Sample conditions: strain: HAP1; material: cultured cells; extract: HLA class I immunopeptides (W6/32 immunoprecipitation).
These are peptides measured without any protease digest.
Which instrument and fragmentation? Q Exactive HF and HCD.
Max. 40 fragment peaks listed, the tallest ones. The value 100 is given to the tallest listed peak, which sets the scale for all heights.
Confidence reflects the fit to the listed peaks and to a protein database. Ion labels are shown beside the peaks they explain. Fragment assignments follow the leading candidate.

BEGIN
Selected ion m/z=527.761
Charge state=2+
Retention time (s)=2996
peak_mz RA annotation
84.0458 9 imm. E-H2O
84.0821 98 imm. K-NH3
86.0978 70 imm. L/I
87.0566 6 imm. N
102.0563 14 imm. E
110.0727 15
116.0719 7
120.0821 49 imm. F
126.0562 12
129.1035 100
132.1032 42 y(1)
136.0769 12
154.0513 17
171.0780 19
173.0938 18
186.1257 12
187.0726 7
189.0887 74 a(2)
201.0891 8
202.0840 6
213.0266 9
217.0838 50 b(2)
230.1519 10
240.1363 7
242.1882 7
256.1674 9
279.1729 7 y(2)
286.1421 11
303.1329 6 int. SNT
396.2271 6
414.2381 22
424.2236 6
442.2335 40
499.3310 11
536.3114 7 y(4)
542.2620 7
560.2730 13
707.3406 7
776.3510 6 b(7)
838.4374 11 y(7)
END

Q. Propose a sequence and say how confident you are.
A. SESNTKEFL, secure

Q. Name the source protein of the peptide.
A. Autophagy-related protein 2 homolog B (ATG2B, Q96BY7), residues 1182 to 1190.

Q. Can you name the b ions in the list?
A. b2 and b7.